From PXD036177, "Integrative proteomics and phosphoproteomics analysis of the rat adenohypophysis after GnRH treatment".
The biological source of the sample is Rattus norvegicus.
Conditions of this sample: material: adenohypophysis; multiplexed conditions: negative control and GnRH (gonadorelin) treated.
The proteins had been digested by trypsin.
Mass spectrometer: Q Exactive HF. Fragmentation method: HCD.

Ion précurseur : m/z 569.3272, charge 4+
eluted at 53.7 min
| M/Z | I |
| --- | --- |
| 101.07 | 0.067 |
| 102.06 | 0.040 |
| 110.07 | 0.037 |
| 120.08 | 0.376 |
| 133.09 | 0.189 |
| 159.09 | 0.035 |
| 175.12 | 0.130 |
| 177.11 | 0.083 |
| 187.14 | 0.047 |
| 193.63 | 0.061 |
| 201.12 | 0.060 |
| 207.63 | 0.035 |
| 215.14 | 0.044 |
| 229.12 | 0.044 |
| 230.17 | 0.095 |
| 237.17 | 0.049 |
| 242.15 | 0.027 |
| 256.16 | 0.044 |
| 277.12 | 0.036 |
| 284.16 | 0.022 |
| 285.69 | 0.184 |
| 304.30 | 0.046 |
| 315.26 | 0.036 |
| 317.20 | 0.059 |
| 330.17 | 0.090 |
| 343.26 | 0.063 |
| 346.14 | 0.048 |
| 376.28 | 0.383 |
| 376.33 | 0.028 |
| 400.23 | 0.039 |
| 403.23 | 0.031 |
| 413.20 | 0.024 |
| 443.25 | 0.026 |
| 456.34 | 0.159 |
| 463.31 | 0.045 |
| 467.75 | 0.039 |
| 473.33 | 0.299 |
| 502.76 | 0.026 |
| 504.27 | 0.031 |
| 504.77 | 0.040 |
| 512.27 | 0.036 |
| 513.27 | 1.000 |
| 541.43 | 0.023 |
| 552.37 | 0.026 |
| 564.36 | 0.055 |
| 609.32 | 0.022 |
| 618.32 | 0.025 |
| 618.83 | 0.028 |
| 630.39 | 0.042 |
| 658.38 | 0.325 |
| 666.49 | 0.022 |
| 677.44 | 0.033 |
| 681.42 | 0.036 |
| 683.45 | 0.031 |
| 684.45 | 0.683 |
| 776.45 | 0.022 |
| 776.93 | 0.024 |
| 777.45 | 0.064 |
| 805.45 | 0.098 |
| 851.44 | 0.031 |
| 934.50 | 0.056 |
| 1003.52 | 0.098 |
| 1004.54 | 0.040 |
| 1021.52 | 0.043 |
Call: (tmt)-SPPFFESLTLDLQPPK(tmt), 99%
PTMs: a TMT 6/10/11-plex tag on the N-terminus and a TMT 6/10/11-plex tag on K16
Formula: C102[13C]8H170N20[15N]2O29
Protein match: Cytoplasmic aconitate hydratase (Aco1, Q63270)
Protein's organism: Rattus norvegicus
Residues the ladder does not order: P2-F4, E6-S7, L8-Q13
Fragment ions: {"101.07": "imm Q", "102.06": "imm E", "120.08": "imm F", "230.17": "whole tag", "237.17": "y2(2+)", "285.69": "y3(2+)", "317.20": "b1", "330.17": "internal ESL", "376.28": "y1", "443.25": "internal LTLD", "473.33": "y2", "552.37": "y3-H2O", "658.38": "b4", "681.42": "y4-NH3", "777.45": "a5", "805.45": "b5", "1003.52": "b7-H2O", "1021.52": "b7"}